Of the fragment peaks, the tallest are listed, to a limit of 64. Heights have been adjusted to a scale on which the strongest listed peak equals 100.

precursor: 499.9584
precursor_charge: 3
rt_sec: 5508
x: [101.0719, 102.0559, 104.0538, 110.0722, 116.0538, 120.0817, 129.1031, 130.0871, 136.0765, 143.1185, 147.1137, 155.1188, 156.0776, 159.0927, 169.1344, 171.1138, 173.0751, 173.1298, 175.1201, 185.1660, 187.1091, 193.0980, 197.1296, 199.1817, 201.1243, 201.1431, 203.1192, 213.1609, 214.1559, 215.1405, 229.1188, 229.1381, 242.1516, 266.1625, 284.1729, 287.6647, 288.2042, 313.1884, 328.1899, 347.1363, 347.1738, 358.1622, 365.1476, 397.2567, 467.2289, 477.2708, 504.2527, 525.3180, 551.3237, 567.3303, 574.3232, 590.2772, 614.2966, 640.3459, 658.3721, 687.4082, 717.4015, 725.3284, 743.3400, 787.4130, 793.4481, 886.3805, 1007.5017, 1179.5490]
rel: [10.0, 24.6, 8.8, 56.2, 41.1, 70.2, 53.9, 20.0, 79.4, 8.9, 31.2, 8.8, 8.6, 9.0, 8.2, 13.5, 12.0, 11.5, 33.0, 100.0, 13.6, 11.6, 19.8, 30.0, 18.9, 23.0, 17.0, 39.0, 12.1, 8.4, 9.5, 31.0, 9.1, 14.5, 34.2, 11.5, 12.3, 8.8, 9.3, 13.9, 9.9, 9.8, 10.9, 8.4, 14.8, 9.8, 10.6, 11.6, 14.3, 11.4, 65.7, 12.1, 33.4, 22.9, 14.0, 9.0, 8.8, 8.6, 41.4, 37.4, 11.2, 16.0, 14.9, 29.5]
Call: QLLVDLEIPSKDK
ID confidence: 90%
Chemical formula: C67H116N16O22 | Monoisotopic mass: 1496.8450 Da | Explained intensity: 21% | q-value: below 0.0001 | From protein: Bifunctional AAA family ATPase chaperone/translocase (CAALFM_CR05970CA, Q5A283) | Residues: 69-81 | Species: Candida albicans | Neutral mass: 1496.853 Da | Order not shown by the fragments: Q1-L2, L3-E7, S10-D12
Fragment ions:
a1: 101.0719
imm. E: 102.0559
y1-H2O: 129.1031
y1-NH3: 130.0871
y1: 147.1137
y3-NH3++: 187.1091
a2: 214.1559
b2: 242.1516
y5++: 287.6647
y4: 477.2708
b5-H2O: 551.3237
y5: 574.3232
y6: 687.4082
b7-H2O: 793.4481

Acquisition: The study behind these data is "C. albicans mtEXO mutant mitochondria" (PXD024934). The sample was sourced from Candida albicans. Experimental condition: material: isolated mitochondria; extract: FASP trypsin digest. Peptides were generated by digestion with trypsin. Peptides were fragmented with HCD and the spectra were recorded on LTQ Orbitrap Elite.